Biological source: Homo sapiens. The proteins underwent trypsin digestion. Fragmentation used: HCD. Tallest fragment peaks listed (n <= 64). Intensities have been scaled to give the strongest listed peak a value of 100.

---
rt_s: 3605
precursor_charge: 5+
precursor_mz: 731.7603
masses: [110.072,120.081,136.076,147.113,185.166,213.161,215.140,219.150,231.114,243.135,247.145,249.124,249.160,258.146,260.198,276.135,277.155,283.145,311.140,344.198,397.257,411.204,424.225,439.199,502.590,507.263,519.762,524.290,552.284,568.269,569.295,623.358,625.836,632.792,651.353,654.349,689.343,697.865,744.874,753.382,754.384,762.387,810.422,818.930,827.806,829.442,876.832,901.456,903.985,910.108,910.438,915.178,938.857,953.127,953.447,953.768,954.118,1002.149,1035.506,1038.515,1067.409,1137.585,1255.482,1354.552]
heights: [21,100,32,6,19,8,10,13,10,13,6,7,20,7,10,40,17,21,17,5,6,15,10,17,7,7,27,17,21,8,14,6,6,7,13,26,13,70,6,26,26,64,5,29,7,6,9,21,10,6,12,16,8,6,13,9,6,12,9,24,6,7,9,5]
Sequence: GAFYLVFEYM[Oxidation]DHDLMGLLESGLVHFNENHIK, 50% or GAFYLVFEYMDHDLM[Oxidation]GLLESGLVHFNENHIK, 50%
Too few site-determining ions to place the modification firmly.
Protein: Cyclin-dependent kinase 13 (CDK13, Q14004)
Observed mass: 3653.765 Da
Interpreted peaks for the first candidate: 110.072 -> imm H, 120.081 -> imm F, 136.076 -> imm Y, 147.113 -> y1, 185.166 -> int. LV-CO, 213.161 -> int. LV, 215.140 -> int. LE-CO, 219.150 -> int. VF-CO, 243.135 -> int. LE, 247.145 -> int. VF, 249.160 -> int. YL-CO, 258.146 -> int. SGL, 260.198 -> y2, 276.135 -> b3, 277.155 -> int. YL, 283.145 -> int. FY-CO, 311.140 -> int. FY, 397.257 -> y3, 411.204 -> a4, 424.225 -> int. FYL, 439.199 -> b4, 519.762 -> y8^2, 524.290 -> a5, 552.284 -> b5, 569.295 -> y9^2, 623.358 -> a6, 625.836 -> y10^2, 651.353 -> b6, 654.349 -> y11^2, 697.865 -> y12^2, 753.382 -> y13-H2O^2, 754.384 -> y6, 762.387 -> y13^2, 810.422 -> y14-NH3^2, 818.930 -> y14^2, 901.456 -> y7, 903.985 -> y16^2, 910.108 -> y23^3, 910.438 -> y23^3 iso1, 953.127 -> y24^3, 1002.149 -> y25^3, 1038.515 -> y8, 1137.585 -> y9